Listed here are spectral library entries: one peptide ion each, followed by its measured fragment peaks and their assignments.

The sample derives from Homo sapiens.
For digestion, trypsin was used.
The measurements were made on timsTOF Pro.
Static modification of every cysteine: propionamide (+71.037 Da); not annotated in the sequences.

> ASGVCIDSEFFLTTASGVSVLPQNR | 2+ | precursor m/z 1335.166
(287.398;1)
(452.233;1)
(489.209;1) [b5]
(514.276;28) [y4]
(602.295;1) [b6]
(627.363;12) [y5]
(717.324;3) [b7]
(720.362;1)
(726.438;1) [y6]
(756.324;3)
(813.458;15) [y7]
(828.363;2)
(831.385;1)
(912.527;2) [y8]
(915.384;1) [b9-H2O]
(933.402;1) [b9]
(955.329;1)
(970.552;5)
(1056.586;2) [y10]
(1057.575;3)
(1080.458;3) [b10]
(1127.612;3) [y11]
(1143.985;1)
(1169.615;1)
(1178.119;1)
(1211.901;1)
(1227.561;1)
(1228.531;2)
(1228.679;2) [y12]
(1229.660;2)
(1327.147;3)
(1330.717;2)
(1341.627;2)
(1442.787;1) [y14]
(1614.742;1)
(2669.329;100) [p]
(2670.150;13)
Assignment confidence: 99%